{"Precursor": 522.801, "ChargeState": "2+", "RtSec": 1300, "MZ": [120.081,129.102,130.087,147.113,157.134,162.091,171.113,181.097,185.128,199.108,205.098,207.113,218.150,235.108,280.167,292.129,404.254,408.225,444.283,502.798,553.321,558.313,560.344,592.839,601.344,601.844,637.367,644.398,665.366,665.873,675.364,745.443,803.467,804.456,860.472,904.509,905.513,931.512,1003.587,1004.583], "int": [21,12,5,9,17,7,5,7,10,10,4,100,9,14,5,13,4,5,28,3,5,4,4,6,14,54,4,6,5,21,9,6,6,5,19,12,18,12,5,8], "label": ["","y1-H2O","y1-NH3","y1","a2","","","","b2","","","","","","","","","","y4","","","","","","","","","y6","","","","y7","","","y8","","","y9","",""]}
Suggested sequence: LADTSIPLSK (secure, 99%)
PTMs: none; Formula: C46H81N11O16; Theoretical neutral mass: 1043.5863 Da; Explained intensity: 24%; Source protein: Ferredoxin--NAD(+) reductase (Celly_2487, F0RI23); Residues: 403-412; Species: Cellulophaga lytica; Order not fixed by the main ion series: S5-I6, P7-S9

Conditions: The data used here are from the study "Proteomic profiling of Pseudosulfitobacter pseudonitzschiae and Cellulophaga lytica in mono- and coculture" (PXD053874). Organisms in this study: Cellulophaga lytica and Pseudosulfitobacter pseudonitzschiae. Sample details: material: cells from agar colonies; medium: RMAR agar (1.2% agar). The enzyme used for digestion was trypsin. Acquisition: HCD on Orbitrap Exploris 480.